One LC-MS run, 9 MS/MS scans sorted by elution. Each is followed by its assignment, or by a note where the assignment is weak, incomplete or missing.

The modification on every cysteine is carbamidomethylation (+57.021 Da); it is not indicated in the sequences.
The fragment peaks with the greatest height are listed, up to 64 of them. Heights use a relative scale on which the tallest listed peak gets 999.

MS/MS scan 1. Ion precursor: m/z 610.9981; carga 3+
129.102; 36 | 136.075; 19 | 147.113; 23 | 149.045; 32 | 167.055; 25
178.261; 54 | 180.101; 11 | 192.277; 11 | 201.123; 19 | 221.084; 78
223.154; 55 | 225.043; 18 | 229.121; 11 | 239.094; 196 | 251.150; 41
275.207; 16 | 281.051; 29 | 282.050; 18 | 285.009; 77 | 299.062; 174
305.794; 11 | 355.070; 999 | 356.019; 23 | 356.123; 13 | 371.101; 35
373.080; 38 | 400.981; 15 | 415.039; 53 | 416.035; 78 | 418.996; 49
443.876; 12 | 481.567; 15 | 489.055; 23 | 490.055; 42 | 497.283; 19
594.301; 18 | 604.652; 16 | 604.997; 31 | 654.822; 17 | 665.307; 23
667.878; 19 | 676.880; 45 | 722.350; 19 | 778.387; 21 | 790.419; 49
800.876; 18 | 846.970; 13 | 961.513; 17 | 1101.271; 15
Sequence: HISFHQEQGHQLLKK picked at isotope +1 - 80%
Interpreted peaks: 147.113 (y1); 275.207 (y2); 790.419 (y13²⁺); 251.150 (b2); 665.307 (b11²⁺); 778.387 (b13²⁺); 129.102 (y1-H2O); 223.154 (a2)

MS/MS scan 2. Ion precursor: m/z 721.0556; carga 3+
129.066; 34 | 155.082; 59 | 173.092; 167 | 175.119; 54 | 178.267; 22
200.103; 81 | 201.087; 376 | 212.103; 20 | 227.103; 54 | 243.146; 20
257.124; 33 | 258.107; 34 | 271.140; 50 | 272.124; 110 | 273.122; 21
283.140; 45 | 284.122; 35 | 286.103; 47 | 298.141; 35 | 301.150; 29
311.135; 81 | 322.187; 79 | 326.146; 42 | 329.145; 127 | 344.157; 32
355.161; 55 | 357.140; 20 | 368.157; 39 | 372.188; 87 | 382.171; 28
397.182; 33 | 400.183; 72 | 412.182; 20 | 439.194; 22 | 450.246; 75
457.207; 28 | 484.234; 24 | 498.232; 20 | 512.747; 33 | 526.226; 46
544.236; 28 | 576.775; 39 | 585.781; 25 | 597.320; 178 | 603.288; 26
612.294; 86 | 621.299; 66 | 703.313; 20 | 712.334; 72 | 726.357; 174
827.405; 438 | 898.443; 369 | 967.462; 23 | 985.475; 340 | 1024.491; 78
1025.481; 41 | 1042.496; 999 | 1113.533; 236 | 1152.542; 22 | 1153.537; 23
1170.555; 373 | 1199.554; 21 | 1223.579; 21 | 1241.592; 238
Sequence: unassigned

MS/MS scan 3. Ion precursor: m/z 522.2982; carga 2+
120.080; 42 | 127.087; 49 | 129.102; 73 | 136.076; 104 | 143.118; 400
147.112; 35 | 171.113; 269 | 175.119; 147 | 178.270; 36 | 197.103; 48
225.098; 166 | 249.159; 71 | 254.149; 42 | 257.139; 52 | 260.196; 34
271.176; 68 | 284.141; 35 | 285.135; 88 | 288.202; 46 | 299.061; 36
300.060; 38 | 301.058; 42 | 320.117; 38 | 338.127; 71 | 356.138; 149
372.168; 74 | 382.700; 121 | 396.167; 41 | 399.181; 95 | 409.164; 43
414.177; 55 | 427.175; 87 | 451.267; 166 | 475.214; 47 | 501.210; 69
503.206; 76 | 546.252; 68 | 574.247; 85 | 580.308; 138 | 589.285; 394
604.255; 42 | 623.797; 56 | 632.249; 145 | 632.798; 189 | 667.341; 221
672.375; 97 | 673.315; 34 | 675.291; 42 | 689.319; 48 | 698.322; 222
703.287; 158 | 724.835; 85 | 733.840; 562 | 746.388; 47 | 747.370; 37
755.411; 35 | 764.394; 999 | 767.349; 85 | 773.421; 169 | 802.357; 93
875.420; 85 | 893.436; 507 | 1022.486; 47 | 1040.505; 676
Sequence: VK[Carbamyl]TPWELK - 40%
Interpreted peaks: 147.112 (y1); 260.196 (y2); 672.375 (y5); 773.421 (y6); 271.176 (b2); 129.102 (y1-H2O); 755.411 (y6-H2O); 254.149 (b2-NH3); 451.267 (b4-H2O)

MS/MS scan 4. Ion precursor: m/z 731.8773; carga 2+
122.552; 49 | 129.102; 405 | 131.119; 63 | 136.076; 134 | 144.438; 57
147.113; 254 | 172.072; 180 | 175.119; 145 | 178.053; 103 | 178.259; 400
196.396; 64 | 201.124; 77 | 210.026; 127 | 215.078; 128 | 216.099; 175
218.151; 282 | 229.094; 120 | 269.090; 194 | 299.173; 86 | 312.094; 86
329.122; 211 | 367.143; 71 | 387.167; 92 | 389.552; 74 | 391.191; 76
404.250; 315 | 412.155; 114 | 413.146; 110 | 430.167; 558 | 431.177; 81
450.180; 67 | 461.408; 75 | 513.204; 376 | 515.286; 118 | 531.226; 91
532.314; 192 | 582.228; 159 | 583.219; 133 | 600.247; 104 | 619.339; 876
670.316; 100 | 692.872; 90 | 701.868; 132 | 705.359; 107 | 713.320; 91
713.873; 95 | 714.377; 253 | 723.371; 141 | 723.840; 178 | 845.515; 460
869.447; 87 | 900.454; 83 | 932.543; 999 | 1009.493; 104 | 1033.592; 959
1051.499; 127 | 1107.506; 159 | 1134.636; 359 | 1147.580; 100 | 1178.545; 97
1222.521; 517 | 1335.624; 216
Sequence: [Carbamyl]-GNNTTSLLSQSVAK - 85%
Explained intensity: 61%; Residues whose order the peaks leave open: G1-N2, S11-V12
Interpreted peaks: 147.113 (y1); 218.151 (y2); 404.250 (y4); 532.314 (y5); 619.339 (y6); 845.515 (y8); 932.543 (y9); 1033.592 (y10); 1134.636 (y11); 215.078 (b2); 329.122 (b3); 430.167 (b4); 531.226 (b5); 129.102 (y1-H2O); 201.124 (y2-NH3); 515.286 (y5-NH3); 312.094 (b3-NH3); 412.155 (b4-H2O); 413.146 (b4-NH3); 513.204 (b5-H2O); 600.247 (b6-H2O); 713.320 (b7-H2O); 723.371 (p-NH3²⁺); 216.099 (internal-NT); 229.094 (internal-NN)

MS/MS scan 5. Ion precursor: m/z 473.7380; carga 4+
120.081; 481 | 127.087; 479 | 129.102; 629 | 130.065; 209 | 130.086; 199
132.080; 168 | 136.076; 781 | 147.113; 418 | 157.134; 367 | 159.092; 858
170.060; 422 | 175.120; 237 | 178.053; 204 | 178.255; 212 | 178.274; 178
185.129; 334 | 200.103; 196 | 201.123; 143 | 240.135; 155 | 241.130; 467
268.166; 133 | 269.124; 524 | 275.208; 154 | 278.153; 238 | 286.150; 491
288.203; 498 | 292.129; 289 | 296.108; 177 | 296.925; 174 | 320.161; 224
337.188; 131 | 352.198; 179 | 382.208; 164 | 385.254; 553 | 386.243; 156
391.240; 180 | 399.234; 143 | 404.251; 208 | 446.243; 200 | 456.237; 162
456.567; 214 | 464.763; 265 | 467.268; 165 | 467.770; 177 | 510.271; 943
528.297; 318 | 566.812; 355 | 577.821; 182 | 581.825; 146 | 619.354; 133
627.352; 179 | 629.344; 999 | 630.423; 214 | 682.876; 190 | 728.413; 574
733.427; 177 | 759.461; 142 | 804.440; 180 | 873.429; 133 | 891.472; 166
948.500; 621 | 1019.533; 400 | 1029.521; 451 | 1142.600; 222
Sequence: WCYQVSHLNWLEKK picked at isotope +1 - 90%
Explained intensity: 20%; Residues whose order the peaks leave open: W1-Q4, S6-L11
Interpreted peaks: 147.113 (y1); 275.208 (y2); 404.251 (y3); 577.821 (y9²⁺); 627.352 (y10²⁺); 129.102 (y1-H2O); 130.086 (y1-NH3); 386.243 (y3-H2O); 682.876 (y11-NH3²⁺); 136.076 (Imm-Y); 159.092 (Imm-W)

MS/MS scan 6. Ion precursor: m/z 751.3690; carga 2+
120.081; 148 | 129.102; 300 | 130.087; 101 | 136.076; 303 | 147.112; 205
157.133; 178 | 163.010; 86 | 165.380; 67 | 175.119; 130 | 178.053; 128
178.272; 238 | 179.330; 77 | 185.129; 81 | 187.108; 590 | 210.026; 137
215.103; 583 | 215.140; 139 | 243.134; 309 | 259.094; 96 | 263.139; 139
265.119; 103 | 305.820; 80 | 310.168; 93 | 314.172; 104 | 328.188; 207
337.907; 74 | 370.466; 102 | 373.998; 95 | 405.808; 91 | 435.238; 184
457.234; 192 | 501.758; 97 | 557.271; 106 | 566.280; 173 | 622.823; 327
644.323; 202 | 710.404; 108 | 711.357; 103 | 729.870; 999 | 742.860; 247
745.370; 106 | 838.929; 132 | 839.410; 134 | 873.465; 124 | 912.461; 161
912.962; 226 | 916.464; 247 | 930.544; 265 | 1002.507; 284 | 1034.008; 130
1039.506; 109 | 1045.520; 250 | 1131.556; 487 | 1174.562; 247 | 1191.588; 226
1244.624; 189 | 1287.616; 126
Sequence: [Carbamyl]-DVIEEYFKCKK - 25%; else DVIEEYFK[Carbamyl]CKK - 5%
Interpreted peaks, assuming the first: 147.112 (y1); 435.238 (y3); 710.404 (y5); 873.465 (y6); 1002.507 (y7); 501.758 (y7²⁺); 1131.556 (y8); 566.280 (y8²⁺); 1244.624 (y9); 622.823 (y9²⁺); 129.102 (y1-H2O); 130.087 (y1-NH3); 557.271 (y8-H2O²⁺); 742.860 (p-NH3²⁺); 120.081 (Imm-F); 136.076 (Imm-Y)

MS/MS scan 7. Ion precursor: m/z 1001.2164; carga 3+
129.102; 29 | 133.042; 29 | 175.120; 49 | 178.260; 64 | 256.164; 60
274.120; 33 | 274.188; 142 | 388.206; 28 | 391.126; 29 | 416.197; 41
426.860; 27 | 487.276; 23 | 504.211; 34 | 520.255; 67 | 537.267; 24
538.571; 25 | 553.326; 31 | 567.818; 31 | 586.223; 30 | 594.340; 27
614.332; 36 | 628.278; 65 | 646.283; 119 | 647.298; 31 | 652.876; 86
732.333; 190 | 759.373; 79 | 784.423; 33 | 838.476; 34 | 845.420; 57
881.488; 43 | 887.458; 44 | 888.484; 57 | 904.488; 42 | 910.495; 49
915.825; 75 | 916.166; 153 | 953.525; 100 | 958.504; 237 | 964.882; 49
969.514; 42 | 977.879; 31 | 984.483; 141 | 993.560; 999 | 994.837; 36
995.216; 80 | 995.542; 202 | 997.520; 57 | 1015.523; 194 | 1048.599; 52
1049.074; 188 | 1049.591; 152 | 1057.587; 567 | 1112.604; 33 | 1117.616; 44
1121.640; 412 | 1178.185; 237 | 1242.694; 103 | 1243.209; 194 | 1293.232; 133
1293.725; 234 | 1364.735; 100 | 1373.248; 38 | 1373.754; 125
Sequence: AALCTELKQPLTIQEVAPRPVGPQEVR picked at isotope +1 - 99%
Explained intensity: 75%; Residues whose order the peaks leave open: P10-L11, T12-E15, V16-A17, P18-R19, V21-E25
Interpreted peaks: 175.120 (y1); 274.188 (y2); 784.423 (y7); 881.488 (y8); 567.818 (y10²⁺); 652.876 (y12²⁺); 888.484 (y16²⁺); 993.560 (y18²⁺); 1057.587 (y19²⁺); 1121.640 (y20²⁺); 1178.185 (y21²⁺); 1242.694 (y22²⁺); 1293.232 (y23²⁺); 1373.248 (y24²⁺); 915.825 (y24³⁺); 953.525 (y25³⁺); 256.164 (b3); 416.197 (b4); 646.283 (b6); 759.373 (b7); 887.458 (b8); 1015.523 (b9); 1117.616 (y10-NH3); 594.340 (y11-H2O²⁺); 1048.599 (y19-H2O²⁺); 1049.074 (y19-NH3²⁺); 1364.735 (y24-NH3²⁺); 628.278 (b6-H2O); 997.520 (b9-H2O); 995.216 (p-NH3³⁺); 274.120 (internal-LC); 391.126 (internal-CTE); 504.211 (internal-LCTE); 133.042 (Imm-C(cam)); 916.166 (y24³⁺+i); 995.542 (p-NH3³⁺+i); 1293.725 (y23²⁺+i); 1373.754 (y24²⁺+i)

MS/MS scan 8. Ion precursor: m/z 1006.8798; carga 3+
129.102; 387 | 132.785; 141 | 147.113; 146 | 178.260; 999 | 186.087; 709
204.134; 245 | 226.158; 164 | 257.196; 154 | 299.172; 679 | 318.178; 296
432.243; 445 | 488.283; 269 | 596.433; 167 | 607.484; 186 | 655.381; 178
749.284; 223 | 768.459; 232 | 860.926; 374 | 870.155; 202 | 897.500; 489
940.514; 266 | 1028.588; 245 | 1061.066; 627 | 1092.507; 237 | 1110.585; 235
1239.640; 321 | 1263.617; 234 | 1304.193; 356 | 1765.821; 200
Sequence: GQIIKDIEPGSPAEAAGLKNNDLVVAVNGK picked at isotope +1 - 90%
Explained intensity: 54%; Residues whose order the peaks leave open: G1-Q2, I4-K5, P9-S11, P12-N20, N21-V25, A26-V27
Interpreted peaks: 147.113 (y1); 204.134 (y2); 318.178 (y3); 488.283 (y5); 1028.588 (y10); 940.514 (y19²⁺); 1061.066 (y22²⁺); 1239.640 (y25²⁺); 186.087 (b2); 299.172 (b3); 655.381 (b6); 768.459 (b7); 897.500 (b8); 129.102 (y1-H2O)

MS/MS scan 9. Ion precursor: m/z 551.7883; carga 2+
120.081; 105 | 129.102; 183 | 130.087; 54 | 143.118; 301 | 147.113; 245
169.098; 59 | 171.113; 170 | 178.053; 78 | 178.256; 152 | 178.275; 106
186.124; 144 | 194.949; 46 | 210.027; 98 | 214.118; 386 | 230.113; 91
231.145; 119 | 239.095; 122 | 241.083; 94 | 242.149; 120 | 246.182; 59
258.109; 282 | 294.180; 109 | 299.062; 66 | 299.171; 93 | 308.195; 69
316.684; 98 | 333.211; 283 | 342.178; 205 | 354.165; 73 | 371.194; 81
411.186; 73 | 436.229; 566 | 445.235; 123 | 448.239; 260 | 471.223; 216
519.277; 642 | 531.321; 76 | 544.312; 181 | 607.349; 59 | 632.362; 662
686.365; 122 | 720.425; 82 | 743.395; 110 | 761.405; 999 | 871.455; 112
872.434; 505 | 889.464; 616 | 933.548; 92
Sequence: [Carbamyl]-GIQEIADSVK - 85%
Explained intensity: 73%; Residues whose order the peaks leave open: G1-I2
Interpreted peaks: 147.113 (y1); 246.182 (y2); 333.211 (y3); 448.239 (y4); 519.277 (y5); 632.362 (y6); 316.684 (y6²⁺); 761.405 (y7); 889.464 (y8); 445.235 (y8²⁺); 214.118 (b2); 342.178 (b3); 471.223 (b4); 129.102 (y1-H2O); 130.087 (y1-NH3); 743.395 (y7-H2O); 871.455 (y8-H2O); 872.434 (y8-NH3); 436.229 (y8-H2O²⁺); 186.124 (a2); 230.113 (internal-QE-CO); 242.149 (internal-IQ); 258.109 (internal-QE); 371.194 (internal-IQE)

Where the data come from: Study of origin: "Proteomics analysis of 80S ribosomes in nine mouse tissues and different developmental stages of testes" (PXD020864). The sample was prepared from Mus musculus. The peptides result from digestion with trypsin. How were the spectra acquired? On Orbitrap Fusion Lumos, using HCD.